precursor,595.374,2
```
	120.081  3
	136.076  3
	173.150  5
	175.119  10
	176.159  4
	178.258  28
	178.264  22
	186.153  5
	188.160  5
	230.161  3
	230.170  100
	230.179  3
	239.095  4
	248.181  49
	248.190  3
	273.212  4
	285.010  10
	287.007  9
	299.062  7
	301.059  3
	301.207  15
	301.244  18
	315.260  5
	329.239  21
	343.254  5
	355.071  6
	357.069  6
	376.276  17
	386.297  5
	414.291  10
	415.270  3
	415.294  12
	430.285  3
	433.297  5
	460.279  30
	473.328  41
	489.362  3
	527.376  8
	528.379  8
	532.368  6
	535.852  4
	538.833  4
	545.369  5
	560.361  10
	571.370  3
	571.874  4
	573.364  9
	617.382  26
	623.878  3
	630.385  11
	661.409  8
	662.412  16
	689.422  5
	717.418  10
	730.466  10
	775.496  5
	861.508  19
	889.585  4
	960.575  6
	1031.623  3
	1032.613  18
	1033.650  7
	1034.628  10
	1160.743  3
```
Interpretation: (tmt)-VMIGSPK(tmt)
Conf.: 0.99
Next best: none close
Calculated mass: 1188.7306 Da | Intensity explained: 46% | Cleavages seen: 6 of 6 | Observed mass: 1188.733 Da | Residues the ladder does not order: none
Annotated peaks:
y1 376.276
y2 473.328
y3 560.361
y4 617.382
y5 730.466
y6 861.508
b1 329.239
b2 460.279
b3 573.364
b4 630.385
b5 717.418
a1 301.244
a3 545.369
a5 689.422
whole tag 230.170

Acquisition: The sample derives from Cricetulus griseus. Experimental condition: tmt channels: CHO-K1-IgG cells, CHL-YN-IgG cells, lung tissue (triplicates); fraction: 23. Proteolysis: trypsin. The spectra come from Orbitrap Fusion Lumos, and fragmentation was by HCD.